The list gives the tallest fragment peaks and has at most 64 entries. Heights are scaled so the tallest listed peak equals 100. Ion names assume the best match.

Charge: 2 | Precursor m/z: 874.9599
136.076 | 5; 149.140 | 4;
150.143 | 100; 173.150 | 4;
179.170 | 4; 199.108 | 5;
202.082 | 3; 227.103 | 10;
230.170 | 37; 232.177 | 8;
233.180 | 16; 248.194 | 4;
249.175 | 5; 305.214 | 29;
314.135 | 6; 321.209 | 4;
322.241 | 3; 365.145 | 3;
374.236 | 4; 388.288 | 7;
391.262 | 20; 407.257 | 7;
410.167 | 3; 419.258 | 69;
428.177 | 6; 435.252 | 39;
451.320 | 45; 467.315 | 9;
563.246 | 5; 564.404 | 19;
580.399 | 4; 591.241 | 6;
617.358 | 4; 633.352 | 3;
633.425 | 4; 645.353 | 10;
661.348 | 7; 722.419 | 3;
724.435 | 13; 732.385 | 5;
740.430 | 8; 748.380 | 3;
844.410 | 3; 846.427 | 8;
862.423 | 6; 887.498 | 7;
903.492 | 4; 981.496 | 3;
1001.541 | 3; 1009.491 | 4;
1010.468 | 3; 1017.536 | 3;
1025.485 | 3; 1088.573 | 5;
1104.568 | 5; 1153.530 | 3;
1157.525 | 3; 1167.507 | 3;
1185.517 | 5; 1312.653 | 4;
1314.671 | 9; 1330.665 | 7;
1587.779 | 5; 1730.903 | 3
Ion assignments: imm. Y = 136.076; cleaved tag = 305.214; SNY internal = 365.145; a1 = 391.262; b1 = 419.258; y1 = 451.320; y2 = 564.404; a3 = 633.352; b3 = 661.348; y3 = 724.435; b4 = 748.380; b5-H2O = 844.410; b5 = 862.423; y4 = 887.498; y5 = 1001.541; b6 = 1025.485; y6 = 1088.573; a7 = 1157.525; b7-H2O = 1167.507; b7 = 1185.517; y8-H2O = 1312.653; y8 = 1330.665
Possible identities: {"(+304.21)-NP(+15.99)ESNYC(+57.02)LK(+304.21)": 0.70, "other": 0.30}
Observed mass: 1747.905 Da

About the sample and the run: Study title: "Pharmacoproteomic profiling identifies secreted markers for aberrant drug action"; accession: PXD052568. Biological source: Homo sapiens. Recorded for this sample: strain: HepaRG. Enzymatic digestion was performed using trypsin.